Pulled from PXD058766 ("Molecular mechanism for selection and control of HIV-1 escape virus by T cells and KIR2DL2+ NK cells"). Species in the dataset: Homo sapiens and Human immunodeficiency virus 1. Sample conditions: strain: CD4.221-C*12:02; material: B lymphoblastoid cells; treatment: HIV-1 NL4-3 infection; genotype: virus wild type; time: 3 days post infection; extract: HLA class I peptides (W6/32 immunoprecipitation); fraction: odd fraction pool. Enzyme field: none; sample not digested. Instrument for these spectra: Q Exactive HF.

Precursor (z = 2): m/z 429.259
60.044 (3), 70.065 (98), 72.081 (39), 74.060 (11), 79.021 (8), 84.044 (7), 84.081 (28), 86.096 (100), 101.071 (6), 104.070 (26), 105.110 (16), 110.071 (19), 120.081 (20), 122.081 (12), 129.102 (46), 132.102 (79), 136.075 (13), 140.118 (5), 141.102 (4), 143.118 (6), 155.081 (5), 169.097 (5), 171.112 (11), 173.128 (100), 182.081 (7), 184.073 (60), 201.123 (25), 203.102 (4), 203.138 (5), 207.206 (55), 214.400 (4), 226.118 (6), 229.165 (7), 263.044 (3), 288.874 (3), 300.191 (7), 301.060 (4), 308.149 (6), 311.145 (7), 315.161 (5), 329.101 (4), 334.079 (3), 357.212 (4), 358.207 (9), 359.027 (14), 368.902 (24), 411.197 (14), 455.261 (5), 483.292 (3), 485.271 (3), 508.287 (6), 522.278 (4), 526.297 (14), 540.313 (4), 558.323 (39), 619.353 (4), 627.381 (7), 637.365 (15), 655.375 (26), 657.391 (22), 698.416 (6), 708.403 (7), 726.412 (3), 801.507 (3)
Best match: TVKATGPAL (firm, 99%)
Molecular formula: C38H68N10O12; Calculated monoisotopic mass: 856.5018 Da; Intensity explained: 59%; Protein: Large ribosomal subunit protein mL55 (MRPL55, Q7Z7F7); Species: Homo sapiens; Observed mass: 856.503 Da; Order not fixed by the main ion series: T1-V2, K3-T5
Labelled peaks:
60.044 3 unknown
70.065 98 imm(P)
72.081 39 imm(V)
74.060 11 a1
79.021 8 unknown
84.044 7 unknown
84.081 28 imm(K-17)
86.096 100 imm(L/I)
101.071 6 unknown
104.070 26 unknown
105.110 16 unknown
110.071 19 unknown
120.081 20 unknown
122.081 12 unknown
129.102 46 unknown
132.102 79 y1
136.075 13 unknown
140.118 5 unknown
141.102 4 int PA-28
143.118 6 unknown
155.081 5 int GP
169.097 5 int PA
171.112 11 unknown
173.128 100 a2
182.081 7 unknown
184.073 60 unknown
201.123 25 b2
203.102 4 unknown
203.138 5 y2
207.206 55 unknown
214.400 4 unknown
226.118 6 int GPA
229.165 7 unknown
263.044 3 unknown
288.874 3 unknown
300.191 7 y3
301.060 4 unknown
308.149 6 unknown
311.145 7 unknown
315.161 5 unknown
329.101 4 unknown
334.079 3 unknown
357.212 4 y4
358.207 9 int KATG
359.027 14 unknown
368.902 24 unknown
411.197 14 unknown
455.261 5 unknown
483.292 3 b5-18
485.271 3 unknown
508.287 6 unknown
522.278 4 unknown
526.297 14 unknown
540.313 4 b6-18
558.323 39 b6
619.353 4 unknown
627.381 7 a7
637.365 15 b7-18
655.375 26 b7
657.391 22 y7
698.416 6 a8
708.403 7 b8-18
726.412 3 b8
801.507 3 unknown